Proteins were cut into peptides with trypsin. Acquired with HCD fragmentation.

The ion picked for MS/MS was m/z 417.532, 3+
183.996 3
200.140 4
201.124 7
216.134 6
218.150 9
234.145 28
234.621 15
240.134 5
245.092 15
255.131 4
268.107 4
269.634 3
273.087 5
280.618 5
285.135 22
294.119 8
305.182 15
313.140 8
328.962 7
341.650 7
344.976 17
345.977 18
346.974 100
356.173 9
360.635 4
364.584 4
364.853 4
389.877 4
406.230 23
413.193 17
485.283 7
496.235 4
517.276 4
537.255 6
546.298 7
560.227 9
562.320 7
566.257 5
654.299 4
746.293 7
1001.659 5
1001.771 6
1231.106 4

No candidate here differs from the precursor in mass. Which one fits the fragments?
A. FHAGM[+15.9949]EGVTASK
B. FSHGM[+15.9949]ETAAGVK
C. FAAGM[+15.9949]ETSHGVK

The answer is FHAGM[+15.9949]EGVTASK, option A.

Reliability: 0.99
Peak assignments:
* 216.134 = y2-18
* 234.145 = y2
* 280.618 = b5^2
* 285.135 = b2
* 305.182 = y3
* 356.173 = b3
* 406.230 = y4
* 413.193 = b4
* 560.227 = b5
* 562.320 = y6
* 746.293 = b7